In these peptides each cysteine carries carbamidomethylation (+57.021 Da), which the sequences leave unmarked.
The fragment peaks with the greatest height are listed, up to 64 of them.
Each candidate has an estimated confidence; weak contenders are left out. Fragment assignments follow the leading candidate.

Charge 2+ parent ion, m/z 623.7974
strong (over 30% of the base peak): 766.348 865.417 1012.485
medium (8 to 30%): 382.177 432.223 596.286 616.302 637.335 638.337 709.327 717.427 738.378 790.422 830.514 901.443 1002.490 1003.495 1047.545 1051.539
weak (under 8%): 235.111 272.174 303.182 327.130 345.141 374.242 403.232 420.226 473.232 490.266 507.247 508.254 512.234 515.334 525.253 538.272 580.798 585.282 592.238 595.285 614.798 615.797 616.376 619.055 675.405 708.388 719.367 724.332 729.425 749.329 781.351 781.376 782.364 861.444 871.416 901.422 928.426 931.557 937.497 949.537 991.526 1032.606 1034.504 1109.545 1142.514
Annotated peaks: y2 +QR (303.182), y3 +E (432.223), y4 +Y (595.285), y5 +N (709.327), y6 +G (766.348), y7 +V (865.417), y8 +F (1012.485), b2 +SF (235.111), b3 +F (382.177), b5 +VG (538.272), y6-NH3 (749.329), y9-NH3 (1142.514), parent-H2O++ (614.798)
Best candidate: SFFVGNYEQR, probability 0.99
Chemical formula: C57H79N15O17
Theoretical neutral mass: 1245.5778 Da
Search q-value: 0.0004

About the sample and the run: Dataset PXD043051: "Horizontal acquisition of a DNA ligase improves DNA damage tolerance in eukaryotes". Species: Adineta vaga. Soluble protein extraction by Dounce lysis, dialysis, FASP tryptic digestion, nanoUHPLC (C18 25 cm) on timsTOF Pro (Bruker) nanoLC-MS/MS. Experimental condition: material: whole animal soluble protein extract. The digesting enzyme was trypsin. The mass spectrometer used for acquisition was timsTOF Pro.